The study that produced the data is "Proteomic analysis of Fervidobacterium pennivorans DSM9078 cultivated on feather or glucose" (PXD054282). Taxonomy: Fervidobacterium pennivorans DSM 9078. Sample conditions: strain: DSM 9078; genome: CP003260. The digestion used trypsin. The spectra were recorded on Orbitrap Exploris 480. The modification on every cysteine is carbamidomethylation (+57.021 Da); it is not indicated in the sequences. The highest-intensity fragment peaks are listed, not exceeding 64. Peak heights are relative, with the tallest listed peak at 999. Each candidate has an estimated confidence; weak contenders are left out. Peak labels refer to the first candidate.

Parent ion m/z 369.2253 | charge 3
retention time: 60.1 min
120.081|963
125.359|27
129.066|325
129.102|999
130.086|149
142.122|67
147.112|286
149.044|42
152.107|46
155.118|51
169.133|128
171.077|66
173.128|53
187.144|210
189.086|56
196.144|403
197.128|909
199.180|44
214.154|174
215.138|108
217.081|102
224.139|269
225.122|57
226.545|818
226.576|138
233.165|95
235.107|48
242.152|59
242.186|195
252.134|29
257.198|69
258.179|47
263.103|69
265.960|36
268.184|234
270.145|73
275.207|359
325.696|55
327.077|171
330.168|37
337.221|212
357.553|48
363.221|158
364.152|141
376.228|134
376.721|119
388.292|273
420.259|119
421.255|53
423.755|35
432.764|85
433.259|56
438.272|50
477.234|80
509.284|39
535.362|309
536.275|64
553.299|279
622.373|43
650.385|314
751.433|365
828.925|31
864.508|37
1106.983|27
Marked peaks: y1 +K 147.112; y2 +K 275.207; y3 +L 388.292; y4 +F 535.362; y4++ 268.184; y5 +D 650.385; y5++ 325.696; y6 +T 751.433; y7 +L 864.508; y7++ 432.764; b2 +QI 242.152; y1-H2O 129.102; y1-NH3 130.086; y2-H2O 257.198; y2-NH3 258.179; y7-H2O++ 423.755; b2-H2O 224.139; b2-NH3 225.122; b3-H2O 337.221; b4-H2O 438.272; b5-H2O 553.299; a2 214.154; prec-H2O+++ 363.221; int LT-CO 187.144; int TD-CO 189.086; int LT-H2O 197.128; int LT 215.138; int TD 217.081; int DF-CO 235.107; int LK 242.186; int DF 263.103; int LTD 330.168; int TDF 364.152; int LTDF 477.234; imm(F) 120.081
Candidate: QILTDFLKK
Chance of being right: 99%
PTMs: none; Elemental formula: C52H88N12O14; Calculated mass: 1104.6543 Da; Explained intensity: 70%; Bond coverage: 7 of 8; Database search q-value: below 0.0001; Protein: GTPase (Ferpe_0985, H9UC52); Position in protein: 434-442; Organism: Fervidobacterium pennivorans; Neutral mass: 1104.654 Da; Peptide ends: one end was not made by the enzyme; Order taken from the database: Q1-I2